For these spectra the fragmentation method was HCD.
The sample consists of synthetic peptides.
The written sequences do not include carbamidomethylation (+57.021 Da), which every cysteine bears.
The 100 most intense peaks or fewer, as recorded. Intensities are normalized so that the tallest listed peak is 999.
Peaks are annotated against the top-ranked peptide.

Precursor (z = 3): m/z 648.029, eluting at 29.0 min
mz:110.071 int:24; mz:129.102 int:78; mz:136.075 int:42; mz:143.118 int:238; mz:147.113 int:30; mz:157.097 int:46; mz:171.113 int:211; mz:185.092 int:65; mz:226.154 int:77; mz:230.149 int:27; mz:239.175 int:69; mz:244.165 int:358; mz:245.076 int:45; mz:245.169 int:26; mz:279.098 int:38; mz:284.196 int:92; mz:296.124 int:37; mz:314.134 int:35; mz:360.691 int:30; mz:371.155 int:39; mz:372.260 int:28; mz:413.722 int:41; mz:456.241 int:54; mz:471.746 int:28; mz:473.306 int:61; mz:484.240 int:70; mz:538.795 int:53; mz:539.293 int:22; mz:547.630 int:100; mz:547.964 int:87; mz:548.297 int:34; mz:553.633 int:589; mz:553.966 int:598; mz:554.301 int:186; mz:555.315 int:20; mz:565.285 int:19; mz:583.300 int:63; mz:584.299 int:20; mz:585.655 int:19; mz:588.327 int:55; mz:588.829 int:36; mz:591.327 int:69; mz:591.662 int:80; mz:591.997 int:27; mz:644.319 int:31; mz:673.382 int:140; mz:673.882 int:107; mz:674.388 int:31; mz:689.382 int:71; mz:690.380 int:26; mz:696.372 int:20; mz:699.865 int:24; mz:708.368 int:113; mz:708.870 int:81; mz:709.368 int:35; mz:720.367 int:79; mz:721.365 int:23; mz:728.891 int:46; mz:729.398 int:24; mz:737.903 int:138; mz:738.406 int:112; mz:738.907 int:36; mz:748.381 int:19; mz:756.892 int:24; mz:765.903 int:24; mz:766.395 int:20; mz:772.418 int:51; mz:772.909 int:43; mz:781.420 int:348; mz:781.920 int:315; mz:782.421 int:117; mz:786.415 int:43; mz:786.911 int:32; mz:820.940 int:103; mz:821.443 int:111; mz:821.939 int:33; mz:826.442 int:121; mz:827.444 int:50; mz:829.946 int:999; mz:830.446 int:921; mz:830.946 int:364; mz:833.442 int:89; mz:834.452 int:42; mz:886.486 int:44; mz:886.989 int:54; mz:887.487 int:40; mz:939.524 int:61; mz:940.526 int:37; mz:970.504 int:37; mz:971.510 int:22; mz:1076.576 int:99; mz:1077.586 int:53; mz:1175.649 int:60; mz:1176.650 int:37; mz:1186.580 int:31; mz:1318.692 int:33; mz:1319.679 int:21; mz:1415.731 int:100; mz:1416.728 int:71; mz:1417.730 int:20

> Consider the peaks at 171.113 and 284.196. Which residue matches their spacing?
Peak-to-peak difference 113.083; matches leucine or isoleucine (L/I), residue mass 113.084.

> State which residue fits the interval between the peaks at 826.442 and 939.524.
Gap of 113.082 observed, consistent with residue mass 113.084 for leucine or isoleucine (L/I).

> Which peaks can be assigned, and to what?
147.113: y1+
244.165: y2+
372.260: y3+
473.306: y4+
689.382: y6+
826.442: y7+
413.722: y7++
939.524: y8+
1076.576: y9+
538.795: y9++
1175.649: y10+
588.327: y10++
673.382: y12++
737.903: y13++
781.420: y14++
829.946: y15++
553.633: y15+++
886.486: y16++
591.327: y16+++
171.113: b2+
284.196: b3+
129.102: y1-H2O+
226.154: y2-H2O+
728.891: y13-H2O++
772.418: y14-H2O++
772.909: y14-NH3++
820.940: y15-H2O++
143.118: a2+
157.097: int. PS-CO
185.092: int. PS
230.149: int. TK
296.124: int. PSE-H2O
314.134: int. PSE
371.155: int. PSEG
456.241: int. ETKP
484.240: int. PSEGI
110.071: immonium H
245.169: y2+ 13C
539.293: y9++ 13C
553.966: y15+++ 13C
554.301: y15+++ 13C2
588.829: y10++ 13C
591.662: y16+++ 13C
591.997: y16+++ 13C2
673.882: y12++ 13C
674.388: y12++ 13C2
690.380: y6+ 13C
729.398: y13-H2O++ 13C
738.406: y13++ 13C
738.907: y13++ 13C2
781.920: y14++ 13C
782.421: y14++ 13C2
821.443: y15-H2O++ 13C
821.939: y15-H2O++ 13C2
827.444: y7+ 13C
830.446: y15++ 13C
830.946: y15++ 13C2
886.989: y16++ 13C
887.487: y16++ 13C2
940.526: y8+ 13C
1077.586: y9+ 13C
1176.650: y10+ 13C

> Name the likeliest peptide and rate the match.
GLLPSEGIVHLHSETKPK (prob. 0.99)